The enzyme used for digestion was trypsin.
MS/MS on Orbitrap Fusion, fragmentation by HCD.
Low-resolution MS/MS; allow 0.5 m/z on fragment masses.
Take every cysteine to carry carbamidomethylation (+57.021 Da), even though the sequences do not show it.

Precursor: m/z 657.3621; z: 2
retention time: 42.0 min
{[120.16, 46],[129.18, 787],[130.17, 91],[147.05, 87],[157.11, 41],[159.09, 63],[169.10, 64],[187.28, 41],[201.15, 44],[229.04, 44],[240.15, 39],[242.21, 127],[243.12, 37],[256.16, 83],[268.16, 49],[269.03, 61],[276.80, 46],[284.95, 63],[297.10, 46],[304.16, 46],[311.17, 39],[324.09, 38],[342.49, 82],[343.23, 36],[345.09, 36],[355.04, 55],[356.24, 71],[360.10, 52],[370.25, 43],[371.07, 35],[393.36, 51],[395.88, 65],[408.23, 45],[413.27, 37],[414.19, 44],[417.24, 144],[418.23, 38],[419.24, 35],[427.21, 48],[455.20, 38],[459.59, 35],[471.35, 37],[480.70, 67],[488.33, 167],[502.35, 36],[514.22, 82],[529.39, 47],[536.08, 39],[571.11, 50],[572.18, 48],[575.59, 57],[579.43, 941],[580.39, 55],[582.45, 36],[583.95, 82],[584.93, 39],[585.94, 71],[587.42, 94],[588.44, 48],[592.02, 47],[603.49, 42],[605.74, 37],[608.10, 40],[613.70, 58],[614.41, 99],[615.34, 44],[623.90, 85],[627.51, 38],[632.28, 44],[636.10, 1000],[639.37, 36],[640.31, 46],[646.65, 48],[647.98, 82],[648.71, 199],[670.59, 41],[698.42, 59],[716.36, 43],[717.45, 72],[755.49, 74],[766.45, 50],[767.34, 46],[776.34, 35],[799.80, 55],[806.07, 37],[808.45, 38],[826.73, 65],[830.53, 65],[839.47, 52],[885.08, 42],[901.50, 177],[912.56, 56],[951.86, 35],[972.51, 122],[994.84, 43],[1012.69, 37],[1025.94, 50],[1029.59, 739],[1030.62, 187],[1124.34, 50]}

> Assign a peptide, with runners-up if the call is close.
(carb)-IKGAANEVAGNVK, 85%

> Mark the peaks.
* 147.05 = y1
* 417.24 = y4
* 488.33 = y5
* 587.42 = y6
* 716.36 = y7
* 830.53 = y8
* 901.50 = y9
* 972.51 = y10
* 1029.59 = y11
* 579.43 = y12²⁺
* 157.11 = b1
* 413.27 = b4
* 343.23 = y3-NH3
* 698.42 = y7-H2O
* 268.16 = b2-NH3
* 808.45 = b8-H2O
* 129.18 = a1
* 648.71 = precursor-H2O²⁺
* 418.23 = y4+i
* 588.44 = y6+i
* 1030.62 = y11+i

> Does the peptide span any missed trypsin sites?
The count is 1, after K2.